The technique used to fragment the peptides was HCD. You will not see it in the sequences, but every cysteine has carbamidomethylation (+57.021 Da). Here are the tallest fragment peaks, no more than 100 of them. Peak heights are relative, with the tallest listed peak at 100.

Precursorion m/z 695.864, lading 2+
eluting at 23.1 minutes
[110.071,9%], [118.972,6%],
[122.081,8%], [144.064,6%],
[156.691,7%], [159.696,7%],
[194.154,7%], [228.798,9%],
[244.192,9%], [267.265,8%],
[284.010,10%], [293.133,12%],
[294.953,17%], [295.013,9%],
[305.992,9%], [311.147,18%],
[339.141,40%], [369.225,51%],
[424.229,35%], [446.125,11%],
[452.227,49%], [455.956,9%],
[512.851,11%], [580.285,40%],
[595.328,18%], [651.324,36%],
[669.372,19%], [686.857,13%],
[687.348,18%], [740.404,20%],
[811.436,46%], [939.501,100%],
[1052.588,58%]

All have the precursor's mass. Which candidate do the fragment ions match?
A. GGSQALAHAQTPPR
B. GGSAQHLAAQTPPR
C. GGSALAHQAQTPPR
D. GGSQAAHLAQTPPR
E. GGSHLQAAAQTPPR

Option E.

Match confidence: firm
Identified fragments: {"imm(H)": 110.07, "a4": 311.15, "b4": 339.14, "y3": 369.23, "a5": 424.23, "b5": 452.23, "b6": 580.29, "y11^2+": 595.33, "b7": 651.32, "y6": 669.37, "precursor-18^2+": 686.86, "precursor-17^2+": 687.35, "y7": 740.40, "y8": 811.44, "y9": 939.50, "y10": 1052.59}